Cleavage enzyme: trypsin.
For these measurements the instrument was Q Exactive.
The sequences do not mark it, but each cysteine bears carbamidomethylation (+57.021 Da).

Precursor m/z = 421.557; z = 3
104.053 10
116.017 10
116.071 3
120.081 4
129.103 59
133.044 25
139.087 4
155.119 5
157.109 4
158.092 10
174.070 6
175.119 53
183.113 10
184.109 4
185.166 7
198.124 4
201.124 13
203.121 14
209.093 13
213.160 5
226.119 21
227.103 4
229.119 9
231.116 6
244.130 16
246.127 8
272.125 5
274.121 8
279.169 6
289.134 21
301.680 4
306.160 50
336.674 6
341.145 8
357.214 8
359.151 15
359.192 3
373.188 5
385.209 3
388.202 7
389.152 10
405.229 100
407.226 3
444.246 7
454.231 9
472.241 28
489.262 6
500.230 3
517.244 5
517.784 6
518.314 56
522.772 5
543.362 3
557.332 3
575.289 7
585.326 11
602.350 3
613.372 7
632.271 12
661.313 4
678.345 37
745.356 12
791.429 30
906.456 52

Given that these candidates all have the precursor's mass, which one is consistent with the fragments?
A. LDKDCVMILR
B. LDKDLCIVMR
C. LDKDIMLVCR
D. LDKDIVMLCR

B: LDKDLCIVMR.

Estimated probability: 99%
Assigned peaks: 405.229: y3 | 518.314: y4 | 175.119: y1 | 906.456: y7 | 306.160: y2 | 678.345: y5 | 791.429: y6 | 472.241: b4 | 133.044: Imm-C(cam) | 289.134: y2-NH3 | 244.130: int. DK | 203.121: int. VM-CO | 201.124: a2 | 745.356: b6 | 585.326: b5 | 104.053: Imm-M | 389.152: int. DLC | 158.092: y1-NH3 | 454.231: b4-H2O | 229.119: b2 | 357.214: b3 | 274.121: int. LC | 246.127: int. LC-CO | 444.246: a4 | 388.202: y3-NH3 | 185.166: int. IV-CO | 575.289: y9(2+) | 517.784: y8(2+) | 231.116: int. VM | 517.244: int. KDLC | 213.160: int. IV | 661.313: y5-NH3 | 157.109: y1-H2O | 557.332: a5